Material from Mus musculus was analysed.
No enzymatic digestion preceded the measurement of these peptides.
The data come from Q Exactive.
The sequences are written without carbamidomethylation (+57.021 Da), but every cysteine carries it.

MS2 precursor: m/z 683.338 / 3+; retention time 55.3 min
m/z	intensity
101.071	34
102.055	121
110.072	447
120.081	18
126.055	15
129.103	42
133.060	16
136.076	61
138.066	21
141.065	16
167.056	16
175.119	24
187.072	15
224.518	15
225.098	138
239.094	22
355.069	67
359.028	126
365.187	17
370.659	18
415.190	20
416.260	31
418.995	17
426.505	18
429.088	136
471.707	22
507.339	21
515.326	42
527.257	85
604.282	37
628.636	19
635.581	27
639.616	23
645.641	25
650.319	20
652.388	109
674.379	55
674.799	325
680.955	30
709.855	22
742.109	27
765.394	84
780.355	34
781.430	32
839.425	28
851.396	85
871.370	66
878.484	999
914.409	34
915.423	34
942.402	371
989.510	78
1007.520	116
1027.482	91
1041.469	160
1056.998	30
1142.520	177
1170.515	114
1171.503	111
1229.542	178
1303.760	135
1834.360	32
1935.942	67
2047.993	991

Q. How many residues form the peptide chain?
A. A total of 17 residues.

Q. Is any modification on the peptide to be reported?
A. Yes. Present: acetylation on the N-terminus.

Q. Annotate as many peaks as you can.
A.
imm(Q)	101.071
imm(E)	102.055
imm(H)	110.072
int(HVQ)	365.187
y3	416.260
b8(2+)	471.707
y4	515.326
b4	527.257
y5	652.388
y6	781.430
y14(2+)	839.425
b7	871.370
y7	878.484
a8	914.409
a8 isotope	915.423
b8	942.402
y8-18	989.510
y8	1007.520
b9	1041.469
a10	1142.520
b10	1170.515
b10 isotope	1171.503
parent	2047.993

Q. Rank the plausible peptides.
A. {"(+42.01)-AQERPSCAVEPEHVQRL": "almost certain"}

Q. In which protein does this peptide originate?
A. Cytidine deaminase (Cda, P56389), residues 2 to 18.